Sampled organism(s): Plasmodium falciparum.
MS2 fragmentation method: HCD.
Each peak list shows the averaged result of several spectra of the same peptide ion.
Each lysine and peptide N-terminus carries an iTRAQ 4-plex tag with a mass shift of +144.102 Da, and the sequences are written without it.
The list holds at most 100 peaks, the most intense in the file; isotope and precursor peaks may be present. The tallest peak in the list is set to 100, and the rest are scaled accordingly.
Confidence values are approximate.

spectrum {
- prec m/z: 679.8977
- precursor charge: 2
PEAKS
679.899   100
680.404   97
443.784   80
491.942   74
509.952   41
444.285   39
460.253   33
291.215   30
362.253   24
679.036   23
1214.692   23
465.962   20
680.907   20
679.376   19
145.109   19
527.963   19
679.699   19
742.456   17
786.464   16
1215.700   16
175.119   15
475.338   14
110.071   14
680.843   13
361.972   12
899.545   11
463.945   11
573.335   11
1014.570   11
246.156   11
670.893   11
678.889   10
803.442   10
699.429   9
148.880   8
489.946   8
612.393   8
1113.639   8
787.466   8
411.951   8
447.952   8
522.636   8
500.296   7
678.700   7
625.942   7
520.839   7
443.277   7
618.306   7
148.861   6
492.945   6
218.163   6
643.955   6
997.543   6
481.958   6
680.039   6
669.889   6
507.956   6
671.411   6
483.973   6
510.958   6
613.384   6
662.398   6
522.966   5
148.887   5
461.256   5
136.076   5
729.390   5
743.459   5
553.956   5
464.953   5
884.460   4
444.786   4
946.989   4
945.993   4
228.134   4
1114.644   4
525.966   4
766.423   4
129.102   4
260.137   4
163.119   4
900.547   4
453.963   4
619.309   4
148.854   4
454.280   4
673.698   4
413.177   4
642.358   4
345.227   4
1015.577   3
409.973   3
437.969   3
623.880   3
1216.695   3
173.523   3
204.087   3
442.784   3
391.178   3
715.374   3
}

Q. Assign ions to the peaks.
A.
291.215	y1 +K
362.253	y2 +A
475.338	y3 +L
612.393	y4 +H
699.429	y5 +S
786.464	y6 +S
899.545	y7 +L
1014.570	y8 +D
1113.639	y9 +V
246.156	b1 +T
345.227	b2 +V
460.253	b3 +D
573.335	b4 +L
884.460	b7 +SSH
997.543	b8 +L
642.358	b5-H2O
729.390	b6-H2O
218.163	a1
670.893	precursor-H2O^2+
679.899	precursor^2+
110.071	H immonium
145.109	whole tag
461.256	b3 iso1
680.404	precursor^2+ iso1
680.907	precursor^2+ iso2
787.466	y6 iso1
900.547	y7 iso1
1015.577	y8 iso1
1114.644	y9 iso1

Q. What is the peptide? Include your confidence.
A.
1. TVDLSSHLAK: 0.99

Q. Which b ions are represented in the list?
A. b1, b2, b3, b4, b7 and b8.